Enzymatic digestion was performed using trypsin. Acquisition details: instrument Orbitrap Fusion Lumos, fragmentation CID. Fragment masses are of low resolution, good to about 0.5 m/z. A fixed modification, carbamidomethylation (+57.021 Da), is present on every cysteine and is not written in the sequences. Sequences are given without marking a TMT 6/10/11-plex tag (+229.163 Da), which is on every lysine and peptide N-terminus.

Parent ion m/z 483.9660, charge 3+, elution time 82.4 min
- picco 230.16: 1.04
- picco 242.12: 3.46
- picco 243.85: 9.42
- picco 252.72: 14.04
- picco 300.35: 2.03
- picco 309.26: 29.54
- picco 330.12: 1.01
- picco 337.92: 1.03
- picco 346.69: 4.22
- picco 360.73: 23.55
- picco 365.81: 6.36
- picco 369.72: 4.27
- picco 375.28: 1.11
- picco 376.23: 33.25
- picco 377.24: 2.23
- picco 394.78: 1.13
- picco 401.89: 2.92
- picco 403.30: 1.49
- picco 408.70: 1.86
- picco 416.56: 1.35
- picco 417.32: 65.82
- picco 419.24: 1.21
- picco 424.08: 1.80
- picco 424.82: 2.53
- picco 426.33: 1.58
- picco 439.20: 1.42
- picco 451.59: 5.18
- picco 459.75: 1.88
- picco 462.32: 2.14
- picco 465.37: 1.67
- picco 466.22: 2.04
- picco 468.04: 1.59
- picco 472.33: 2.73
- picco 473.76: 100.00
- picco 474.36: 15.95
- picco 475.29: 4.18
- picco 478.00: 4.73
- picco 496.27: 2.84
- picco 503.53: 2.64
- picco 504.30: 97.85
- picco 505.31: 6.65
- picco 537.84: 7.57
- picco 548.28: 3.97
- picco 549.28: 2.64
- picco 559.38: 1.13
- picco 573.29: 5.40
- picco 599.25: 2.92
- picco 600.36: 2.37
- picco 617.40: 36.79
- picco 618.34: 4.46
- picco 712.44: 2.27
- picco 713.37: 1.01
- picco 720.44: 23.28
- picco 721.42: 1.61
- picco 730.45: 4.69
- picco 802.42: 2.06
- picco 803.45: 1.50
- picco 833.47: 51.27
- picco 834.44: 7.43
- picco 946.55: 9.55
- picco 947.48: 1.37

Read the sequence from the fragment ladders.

Neutral mass 1448.876 Da (precursor m/z 483.9660, 3+).

Start at 19.018 (water plus a proton) and follow the y series from the C-terminus:
y1 376.23: +357.21 = K(+229.16)
y2 504.30: +128.07 = Q
y3 617.40: +113.10 = L/I
y4 730.45: +113.05 = L/I
Gap from the last y ion to MH+: 719.43 = a gap of unknown composition

b ladder from the N-terminus, baseline proton = 1.007:
b(n) 573.29: +572.28 = a gap of unknown composition
b(n) 720.44: +147.15 = F
b(n) 833.47: +113.03 = L/I
b(n) 946.55: +113.08 = L/I
From: last b ion; to: whole peptide (MH+ - H2O); difference: 485.32 = a gap that could be K(+229.16) + Q

That gives [572.28]FLLQK; these steps do not settle the rest. I and L are not distinguished.

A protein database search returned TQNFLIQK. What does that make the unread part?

572.28 Da is [TMT6plex]-TQN, whose residues add up to 572.312.
Calculated mass 1448.876 Da; observed 1448.876 Da.

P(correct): 0.99
Ion assignments:
y2²⁺: 252.72
y3²⁺: 309.26
b4²⁺: 360.73
y4²⁺: 365.81
y1: 376.23
y1 iso1: 377.24
b5²⁺: 417.32
b6²⁺: 473.76
y6²⁺: 496.27
y2: 504.30
y2 iso1: 505.31
b7²⁺: 537.84
b3: 573.29
y3: 617.40
y3 iso1: 618.34
b4: 720.44
b4 iso1: 721.42
y4: 730.45
b5: 833.47
b5 iso1: 834.44
b6: 946.55
b6 iso1: 947.48